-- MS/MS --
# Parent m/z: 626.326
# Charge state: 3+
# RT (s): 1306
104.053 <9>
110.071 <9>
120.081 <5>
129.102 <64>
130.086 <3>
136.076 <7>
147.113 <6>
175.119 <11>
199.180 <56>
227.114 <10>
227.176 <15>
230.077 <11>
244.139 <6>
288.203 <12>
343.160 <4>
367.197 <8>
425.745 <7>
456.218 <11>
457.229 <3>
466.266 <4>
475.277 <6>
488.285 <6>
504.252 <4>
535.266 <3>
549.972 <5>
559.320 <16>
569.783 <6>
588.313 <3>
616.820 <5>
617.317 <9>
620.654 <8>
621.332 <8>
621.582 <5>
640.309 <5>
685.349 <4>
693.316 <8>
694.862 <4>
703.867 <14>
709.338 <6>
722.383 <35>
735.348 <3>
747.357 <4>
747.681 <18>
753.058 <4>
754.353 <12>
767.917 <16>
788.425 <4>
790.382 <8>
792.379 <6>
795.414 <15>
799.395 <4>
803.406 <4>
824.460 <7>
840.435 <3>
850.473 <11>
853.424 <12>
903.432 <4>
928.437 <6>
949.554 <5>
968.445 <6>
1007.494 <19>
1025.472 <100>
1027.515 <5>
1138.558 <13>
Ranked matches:
  NDLKEQAEVKYAAEIR	0.90
Modifications: none
Elemental formula: C81H133N23O28
Monoisotopic mass: 1875.9690 Da
Share of listed intensity explained: 30%
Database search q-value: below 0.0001
Protein match: SSS sodium solute transporter superfamily (Amuc_0970, B2UQR7)
Taxon: Akkermansia muciniphila
Observed mass: 1875.956 Da
Order taken from the database: E5-A7, A13-E14
Identified fragments:
ion	m/z
y6	722.383
y13++	767.917
y5	559.320
y12++	703.867
y2	288.203
b2	230.077
y7	850.473
y1	175.119
prec-NH3+++	620.654
y7++	425.745
y14++	824.460
Y immonium	136.076
b8	928.437
y4	488.285
y8++	475.277
b10-NH3++	569.783
b9	1027.515
y14+++	549.972
y8	949.554
b7	799.395
b3	343.160
y8-H2O++	466.266
y12-H2O++	694.862
y15+++	588.313
Another precursor seems to contribute: SRPDYLAMAAR (2+), giving b2 244.139, b4 456.218, y7 795.414, b7 803.406, y9 1007.494

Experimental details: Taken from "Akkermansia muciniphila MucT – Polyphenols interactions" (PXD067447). The sample comes from Akkermansia muciniphila ATCC BAA-835. Sample conditions: strain: MucT (ATCC BAA-835); material: cells; medium: basal medium; treatment: vehicle control; time: 12 h. The enzyme used for digestion was trypsin. For these measurements the instrument was Orbitrap Exploris 480 and fragmentation was done by HCD.